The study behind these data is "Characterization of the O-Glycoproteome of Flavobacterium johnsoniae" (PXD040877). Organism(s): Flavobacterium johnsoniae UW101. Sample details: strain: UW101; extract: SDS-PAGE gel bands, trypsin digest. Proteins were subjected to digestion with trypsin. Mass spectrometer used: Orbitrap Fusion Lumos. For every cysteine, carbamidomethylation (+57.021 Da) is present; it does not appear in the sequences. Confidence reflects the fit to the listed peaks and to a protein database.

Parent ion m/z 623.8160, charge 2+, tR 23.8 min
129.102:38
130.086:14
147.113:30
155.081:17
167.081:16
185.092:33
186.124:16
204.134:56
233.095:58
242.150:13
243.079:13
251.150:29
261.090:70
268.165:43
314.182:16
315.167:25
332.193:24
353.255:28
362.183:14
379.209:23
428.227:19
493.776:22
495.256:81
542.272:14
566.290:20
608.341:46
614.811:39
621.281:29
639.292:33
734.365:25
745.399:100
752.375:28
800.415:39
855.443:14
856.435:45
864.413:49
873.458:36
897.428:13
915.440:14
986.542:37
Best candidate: EMIQHIYQGK
Confidence: 99%
Lower-ranked matches: -
Modified residues: none; Elemental formula: C55H87N15O16S; Matched intensity: 77%; Bonds covered: 8 of 9; Precursor neutral mass: 1245.617 Da
Ion assignments:
129.102:38 y1-H2O
130.086:14 y1-NH3
147.113:30 y1
155.081:17 unknown
167.081:16 unknown
185.092:33 unknown
186.124:16 y2-H2O
204.134:56 y2
233.095:58 a2
242.150:13 int IQ
243.079:13 b2-H2O
251.150:29 int HI
261.090:70 b2
268.165:43 unknown
314.182:16 y3-H2O
315.167:25 y3-NH3
332.193:24 y3
353.255:28 unknown
362.183:14 unknown
379.209:23 int IQH
428.227:19 unknown
493.776:22 y8++
495.256:81 y4
542.272:14 int QHIY
566.290:20 unknown
608.341:46 y5
614.811:39 p-H2O++
621.281:29 b5-H2O
639.292:33 b5
734.365:25 b6-H2O
745.399:100 y6
752.375:28 b6
800.415:39 unknown
855.443:14 unknown
856.435:45 y7-NH3
864.413:49 unknown
873.458:36 y7
897.428:13 b7-H2O
915.440:14 b7
986.542:37 y8